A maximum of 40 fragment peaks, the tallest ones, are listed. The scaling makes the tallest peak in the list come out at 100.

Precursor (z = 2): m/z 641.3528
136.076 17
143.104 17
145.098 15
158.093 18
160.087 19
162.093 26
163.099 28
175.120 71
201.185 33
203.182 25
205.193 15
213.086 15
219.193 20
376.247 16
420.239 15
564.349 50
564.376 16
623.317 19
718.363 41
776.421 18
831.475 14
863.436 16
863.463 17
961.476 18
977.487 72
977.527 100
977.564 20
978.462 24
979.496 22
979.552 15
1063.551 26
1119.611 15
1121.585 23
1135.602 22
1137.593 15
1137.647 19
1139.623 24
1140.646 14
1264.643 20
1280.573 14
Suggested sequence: (itraq8)-NSPDLLYR - 90%
Share of listed intensity explained: 23%
Backbone bonds with an ion: 4 of 7
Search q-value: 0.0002
Protein: RNA polymerase II-associated protein 3 (RPAP3, A0ABI8AE42)
Protein's organism: Felis catus
Peak assignments: 175.12 [y1]; 564.35 [y4]; 718.36 [b4]; 158.09 [y1-NH3]; 776.42 [y6]; 136.08 [Y immonium]; 863.46 [y7]

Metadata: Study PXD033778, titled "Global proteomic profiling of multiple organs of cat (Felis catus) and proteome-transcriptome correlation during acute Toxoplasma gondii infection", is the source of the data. Biological source: Felis catus. The sample: time: 7 days post-infection. Proteins were digested with trypsin. Which instrument? TripleTOF 5600.